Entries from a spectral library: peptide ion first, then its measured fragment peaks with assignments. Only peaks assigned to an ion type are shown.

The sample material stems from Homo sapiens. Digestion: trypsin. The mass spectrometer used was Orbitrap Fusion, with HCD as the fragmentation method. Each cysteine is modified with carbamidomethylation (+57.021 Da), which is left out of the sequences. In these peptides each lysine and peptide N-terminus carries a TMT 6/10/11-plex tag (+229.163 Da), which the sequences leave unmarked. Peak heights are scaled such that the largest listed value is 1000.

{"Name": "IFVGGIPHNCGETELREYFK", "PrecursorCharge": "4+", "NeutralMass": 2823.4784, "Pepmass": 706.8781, "masses": [110.071, 120.081, 136.076, 207.124, 230.170, 235.119, 343.255, 349.162, 376.275, 490.324, 525.818, 542.822, 582.843, 589.393, 637.980, 646.413, 657.868, 670.331, 686.407, 702.624, 702.873, 703.435, 722.389, 750.901, 788.524, 816.520, 830.914, 879.423, 887.936, 947.948, 956.465, 996.484, 1004.992], "heights": [129, 94, 110, 122, 226, 221, 106, 56, 342, 101, 84, 363, 58, 108, 309, 78, 81, 730, 74, 127, 87, 895, 56, 186, 301, 1000, 442, 151, 968, 64, 289, 59, 534], "ann": ["Imm-H", "Imm-F", "Imm-Y", "PH-28 internal", "tag ion", "PH internal", "b1", "PHN internal", "y1", "b2", "b8^2", "y6^2", "b9^2", "b3", "y13^3", "b4", "y8^2", "y14^3", "y3", "precursor-17^4", "precursor-17^4+i", "b5", "y9^2", "y10^2", "a6", "b6", "y11^2", "y12-17^2", "y12^2", "y13-17^2", "y13^2", "y14-17^2", "y14^2"]}
Match confidence: near certain, 99%

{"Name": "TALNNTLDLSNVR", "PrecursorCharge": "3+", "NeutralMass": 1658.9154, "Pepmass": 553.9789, "masses": [175.119, 201.123, 229.118, 230.170, 274.186, 331.217, 388.232, 402.255, 475.263, 487.343, 515.339, 588.347, 629.382, 685.360, 703.374, 715.433, 726.400, 743.426, 798.449, 816.459, 826.462, 844.474, 917.508, 1072.588], "heights": [179, 36, 39, 180, 41, 49, 66, 348, 260, 37, 337, 448, 530, 53, 1000, 47, 54, 297, 41, 510, 102, 144, 70, 36], "ann": ["y1", "LS internal", "LD internal", "tag ion", "y2", "b1", "y3", "b2", "y4", "a3", "b3", "y5", "b4", "y6-18", "y6", "a5", "b5-17", "b5", "y7-18", "y7", "b6-18", "b6", "y8", "b8"]}
Match confidence: near certain, 99%

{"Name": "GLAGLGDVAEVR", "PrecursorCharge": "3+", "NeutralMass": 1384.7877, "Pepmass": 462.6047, "masses": [143.118, 158.092, 171.113, 173.056, 175.119, 187.108, 201.087, 215.103, 230.170, 257.161, 272.124, 274.187, 286.139, 287.171, 287.191, 300.154, 343.160, 372.280, 385.219, 400.275, 403.229, 443.317, 457.240, 471.313, 474.267, 500.339, 528.334, 573.335, 613.423, 641.419, 688.363, 698.440, 727.374, 745.384, 813.467], "heights": [38, 27, 35, 23, 104, 57, 32, 12, 49, 49, 21, 251, 20, 11, 36, 17, 17, 47, 16, 120, 133, 25, 22, 203, 516, 37, 1000, 258, 90, 121, 136, 65, 25, 326, 373], "ann": ["GL-28 internal", "y1-17", "GL internal", "GD internal", "y1", "DV-28 internal", "AE internal", "DV internal", "tag ion", "y2-17", "GDV internal", "y2", "LGD internal", "y5^2", "b1", "VAE internal", "GLGD internal", "a2", "y3-18", "b2", "y3", "a3", "y4-17", "b3", "y4", "a4", "b4", "y5", "a5", "b5", "y6", "b6", "y7-18", "y7", "b7"]}
Match confidence: near certain, 99%

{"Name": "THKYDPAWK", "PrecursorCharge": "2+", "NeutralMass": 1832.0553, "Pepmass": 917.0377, "masses": [230.170, 303.222, 331.217, 376.275, 468.276, 552.316, 562.354, 633.394, 636.359, 683.399, 683.900, 730.445, 751.930, 773.415, 797.540, 825.535, 845.474, 908.032, 960.605, 988.597, 1008.536, 1103.625, 1243.726, 1271.715, 1365.796, 1429.803, 1457.793, 1502.859], "heights": [258, 21, 55, 188, 55, 123, 117, 26, 55, 32, 32, 1000, 99, 39, 49, 104, 70, 91, 25, 68, 66, 988, 28, 51, 40, 46, 55, 32], "ann": ["tag ion", "a1", "b1", "y1", "b2", "b5^2", "y2", "y3", "b7^2", "y7^2", "y7^2+i", "y4", "y8^2", "HKYD internal", "a3", "b3", "y5", "precursor-18^2", "a4", "b4", "y6", "b5", "a7", "b7", "y7", "a8", "b8", "y8"]}
Match confidence: near certain, 99%

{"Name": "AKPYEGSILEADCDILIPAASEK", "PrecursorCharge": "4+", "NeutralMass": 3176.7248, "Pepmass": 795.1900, "masses": [133.043, 141.102, 169.097, 230.170, 240.134, 276.065, 376.276, 391.092, 416.242, 462.130, 505.319, 592.351, 596.344, 643.883, 652.885, 658.467, 663.389, 709.427, 734.425, 773.948, 809.466, 813.467, 831.478, 866.980, 944.562, 946.996, 995.509, 1004.508, 1057.641, 1061.050, 1117.589, 1304.758, 1417.843], "heights": [22, 50, 62, 81, 32, 46, 149, 31, 192, 38, 55, 129, 46, 19, 176, 34, 160, 210, 103, 309, 154, 20, 1000, 196, 56, 45, 31, 995, 20, 186, 107, 32, 19], "ann": ["Imm-C(cam)", "PA-28 internal", "PA internal", "tag ion", "PAA internal", "DC internal", "y1", "DCD internal", "y6^2", "ADCD internal", "y2", "y3", "b7^2", "b8-18^2", "b8^2", "b2", "y4", "b9^2", "y5", "b10^2", "b11^2", "y6-18", "y6", "b12^2", "y7", "b13^2", "b14-18^2", "b14^2", "y8", "b15^2", "b16^2", "b8", "b9"]}
Match confidence: near certain, 99%